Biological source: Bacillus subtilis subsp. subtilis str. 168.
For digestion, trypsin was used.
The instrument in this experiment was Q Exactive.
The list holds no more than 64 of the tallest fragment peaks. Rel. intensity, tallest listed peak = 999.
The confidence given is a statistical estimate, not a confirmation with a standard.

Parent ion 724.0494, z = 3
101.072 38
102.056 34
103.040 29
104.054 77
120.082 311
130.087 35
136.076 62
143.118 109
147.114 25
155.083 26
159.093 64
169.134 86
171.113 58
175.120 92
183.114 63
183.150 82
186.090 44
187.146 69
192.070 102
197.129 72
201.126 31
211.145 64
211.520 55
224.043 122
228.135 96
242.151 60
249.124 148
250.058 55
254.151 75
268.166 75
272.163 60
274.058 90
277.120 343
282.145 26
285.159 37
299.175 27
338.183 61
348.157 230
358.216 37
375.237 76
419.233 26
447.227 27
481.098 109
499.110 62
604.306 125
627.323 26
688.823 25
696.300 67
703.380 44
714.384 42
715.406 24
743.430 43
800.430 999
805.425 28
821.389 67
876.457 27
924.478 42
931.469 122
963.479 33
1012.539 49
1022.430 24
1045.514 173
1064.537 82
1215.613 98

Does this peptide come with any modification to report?
The answer is no.

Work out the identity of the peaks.
y(1) +R 175.12, y(3) +LS 375.24, y(5) +ND 604.31, y(6) +V 703.38, y(7) +P 800.43, y(8) +M 931.47, y(9) +N 1045.51, y(11) +GL 1215.61, b(2) +FE 277.12, b(3) +A 348.16, b(4) +V 447.23, b(7) +GPI 714.38, b(10) +LQG 1012.54, a(2) 249.12, a(4) 419.23, int(AV-CO) 143.12, int(GP) 155.08, int(PV-CO) 169.13, int(AV) 171.11, int(LS-H2O) 183.11, int(PI-CO) 183.15, int(QG) 186.09, int(PV) 197.13, int(LS) 201.13, int(PI) 211.15, int(LN) 228.14, int(LQ) 242.15, int(VGP) 254.15, int(GPI) 268.17, int(GLN) 285.16, int(LQG) 299.18, Imm-Q 101.07, Imm-E 102.06, Imm-M 104.05, Imm-F 120.08

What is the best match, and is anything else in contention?
FEAVGPILQGLNMPVNDLSR
Confidence: near certain, 99%
Runners-up: none close

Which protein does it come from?
Phosphate acetyltransferase (pta, P39646), residues 285 to 304.

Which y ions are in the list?
y1, y3, y5, y6, y7, y8, y9 and y11.

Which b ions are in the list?
b2, b3, b4, b7 and b10.